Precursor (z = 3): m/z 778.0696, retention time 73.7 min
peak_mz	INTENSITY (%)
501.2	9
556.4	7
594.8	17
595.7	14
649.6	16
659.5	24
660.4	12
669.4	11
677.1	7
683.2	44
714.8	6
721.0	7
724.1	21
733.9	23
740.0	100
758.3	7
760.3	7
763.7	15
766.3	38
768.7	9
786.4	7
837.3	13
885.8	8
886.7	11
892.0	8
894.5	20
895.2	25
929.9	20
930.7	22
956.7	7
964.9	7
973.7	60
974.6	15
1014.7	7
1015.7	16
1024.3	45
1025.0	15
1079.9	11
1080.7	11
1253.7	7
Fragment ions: 594.8 -> y11^2+, 724.1 -> y13^2+, 894.5 -> y16^2+, 973.7 -> y18^2+, 649.6 -> y18^3+, 1024.3 -> y19^2+, 683.2 -> y19^3+, 740.0 -> y21^3+, 886.7 -> b9, 1015.7 -> b10, 1079.9 -> b21^2+, 964.9 -> y18-H2O^2+, 659.5 -> b7 or y12^2+
Proposed peptide: DGLTSANKVEEGGLSGRPLFER
Assignment confidence: near certain, 99%
Modifications: none
Elemental formula: C99H162N30O35
Theoretical neutral mass: 2331.1819 Da
Bond coverage: 8 of 21
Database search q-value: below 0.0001
Protein: Dihydroorotate dehydrogenase (quinone) (pyrD, A0A0H3KAP8)
Residues: 251-272
Measured neutral mass: 2331.187 Da
Residues the ladder does not order: G2-L3, S5-A6, N7-V9, G12-E21

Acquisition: Taxon: Staphylococcus aureus subsp. aureus str. Newman. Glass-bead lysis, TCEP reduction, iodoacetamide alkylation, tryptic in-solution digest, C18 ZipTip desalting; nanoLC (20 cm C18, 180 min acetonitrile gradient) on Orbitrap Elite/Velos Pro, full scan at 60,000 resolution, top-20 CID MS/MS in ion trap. The sample: strain: Newman; material: cells; medium: chemically defined medium without methionine; treatment: methionine addition after methionine deprivation; dose: 10 mM methionine; time: 240 min after methionine addition; method: Orbitrap Elite, label-free. Peptides were generated by digestion with trypsin. Which fragmentation method? CID. Fragments were measured at unit resolution, so match them within 0.5 m/z.